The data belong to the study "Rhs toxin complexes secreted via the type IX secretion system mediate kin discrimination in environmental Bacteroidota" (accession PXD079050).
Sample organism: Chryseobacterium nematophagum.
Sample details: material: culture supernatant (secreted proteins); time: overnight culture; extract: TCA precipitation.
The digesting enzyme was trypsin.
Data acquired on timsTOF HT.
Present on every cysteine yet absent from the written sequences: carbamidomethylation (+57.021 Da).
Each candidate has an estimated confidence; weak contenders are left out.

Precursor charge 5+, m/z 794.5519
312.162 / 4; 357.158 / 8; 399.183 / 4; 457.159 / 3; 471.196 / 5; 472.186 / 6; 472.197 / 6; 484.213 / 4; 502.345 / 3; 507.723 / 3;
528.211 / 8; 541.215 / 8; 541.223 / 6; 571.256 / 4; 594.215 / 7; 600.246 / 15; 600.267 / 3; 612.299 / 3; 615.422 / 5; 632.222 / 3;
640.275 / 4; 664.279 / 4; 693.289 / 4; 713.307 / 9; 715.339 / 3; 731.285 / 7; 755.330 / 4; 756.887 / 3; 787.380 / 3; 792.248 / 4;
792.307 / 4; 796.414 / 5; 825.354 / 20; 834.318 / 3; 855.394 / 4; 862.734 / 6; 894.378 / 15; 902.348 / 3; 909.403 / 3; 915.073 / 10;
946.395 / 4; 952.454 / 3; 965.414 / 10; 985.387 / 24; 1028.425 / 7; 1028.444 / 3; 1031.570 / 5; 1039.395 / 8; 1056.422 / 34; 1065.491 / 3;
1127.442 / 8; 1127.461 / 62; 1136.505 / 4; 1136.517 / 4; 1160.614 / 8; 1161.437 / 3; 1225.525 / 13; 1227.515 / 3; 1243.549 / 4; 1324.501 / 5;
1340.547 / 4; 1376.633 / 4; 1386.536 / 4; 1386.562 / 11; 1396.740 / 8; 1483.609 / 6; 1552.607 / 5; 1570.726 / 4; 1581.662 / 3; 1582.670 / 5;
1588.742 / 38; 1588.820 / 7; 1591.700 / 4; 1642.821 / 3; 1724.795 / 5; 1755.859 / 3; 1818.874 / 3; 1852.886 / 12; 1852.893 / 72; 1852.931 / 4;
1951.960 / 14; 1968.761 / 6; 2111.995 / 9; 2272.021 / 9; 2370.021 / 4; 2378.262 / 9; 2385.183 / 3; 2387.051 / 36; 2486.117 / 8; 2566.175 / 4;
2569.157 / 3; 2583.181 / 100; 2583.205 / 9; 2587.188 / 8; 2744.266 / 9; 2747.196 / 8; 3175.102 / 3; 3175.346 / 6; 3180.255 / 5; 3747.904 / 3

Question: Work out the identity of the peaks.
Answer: y5 = 615.422, y9 = 1031.570, y10 +E = 1160.614, y12 +HV = 1396.740, y15 +DED = 1755.859, y16 +P = 1852.893, y17 +V = 1951.960, y18 +C = 2111.995, y19 +C = 2272.021, y19^2 = 1136.517, y20 +D = 2387.051, y21 +V = 2486.117, y21^2 = 1243.549, y22 +P = 2583.181, y23^3 +C = 915.073, b4 = 471.196, b5 +E = 600.246, b7 +PQ = 825.354, b8 +C = 985.387, b9 +A = 1056.422, b10 +A = 1127.461, b12 +VC = 1386.562, b13 +P = 1483.609, b14 +V = 1582.670, y20-NH3 = 2370.021, y22-NH3 = 2566.175, b9-NH3 = 1039.395, a9 = 1028.425, internal VCP = 357.158, internal PDED = 457.159, internal CPVD = 472.186, internal PDEDH = 594.215, internal PVDCC = 632.222, internal PDEDHV = 693.289, internal PVDCCV = 731.285

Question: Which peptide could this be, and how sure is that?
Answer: GFHEEPQCAAVCPVDCCVPDEDHVESEEALLNKK (near certain, 99%)

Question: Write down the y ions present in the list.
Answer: y5, y9, y10, y12, y15, y16, y17, y18, y19, y20, y21, y22 and y23.